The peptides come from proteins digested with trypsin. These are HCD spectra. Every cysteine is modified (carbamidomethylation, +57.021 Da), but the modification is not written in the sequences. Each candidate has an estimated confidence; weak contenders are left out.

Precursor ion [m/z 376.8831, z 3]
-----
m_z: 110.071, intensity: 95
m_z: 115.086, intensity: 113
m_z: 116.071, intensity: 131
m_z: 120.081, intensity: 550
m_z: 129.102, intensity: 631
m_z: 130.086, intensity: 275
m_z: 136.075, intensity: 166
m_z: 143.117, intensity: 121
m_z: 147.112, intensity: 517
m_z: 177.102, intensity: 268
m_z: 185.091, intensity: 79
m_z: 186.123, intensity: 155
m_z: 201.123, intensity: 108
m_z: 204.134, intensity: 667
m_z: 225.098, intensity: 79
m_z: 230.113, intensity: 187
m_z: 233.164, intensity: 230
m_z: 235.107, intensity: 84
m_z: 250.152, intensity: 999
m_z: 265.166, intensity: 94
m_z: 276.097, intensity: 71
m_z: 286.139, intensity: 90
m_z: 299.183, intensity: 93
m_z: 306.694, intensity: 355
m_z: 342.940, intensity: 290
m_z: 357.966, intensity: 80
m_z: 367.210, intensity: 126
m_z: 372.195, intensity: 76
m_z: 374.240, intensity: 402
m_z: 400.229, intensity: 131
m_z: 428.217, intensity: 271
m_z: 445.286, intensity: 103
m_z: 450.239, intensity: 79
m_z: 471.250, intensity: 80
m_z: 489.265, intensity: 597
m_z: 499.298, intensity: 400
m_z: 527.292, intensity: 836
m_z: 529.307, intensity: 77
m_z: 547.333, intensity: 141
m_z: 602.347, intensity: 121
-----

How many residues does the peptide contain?
11 amino acid residues.

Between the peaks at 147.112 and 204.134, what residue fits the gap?
The step is 57.022; glycine (G) has residue mass 57.021 and matches it.

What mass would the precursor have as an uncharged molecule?
1127.627 Da, which is the difference m/z − 1.00728 multiplied by 3.

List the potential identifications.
{"AAREVLN[Deamidated]GLGK": "99%"}

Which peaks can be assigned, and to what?
147.112 y(1), 204.134 y(2), 374.240 y(4), 489.265 y(5), 602.347 y(6), 529.307 y(10)(2+), 299.183 b(3), 428.217 b(4), 527.292 b(5), 129.102 y(1)-H2O, 130.086 y(1)-NH3, 186.123 y(2)-H2O, 115.086 a(2), 400.229 a(4), 499.298 a(5), 286.139 int LN[Deamidated]G

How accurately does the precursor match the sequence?
Calc. m/z 376.8839, error -2.1 ppm.

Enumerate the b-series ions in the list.
b3, b4 and b5.

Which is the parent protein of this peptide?
Amine oxidase [flavin-containing] A (MAOA, P21397), residues 455 to 465.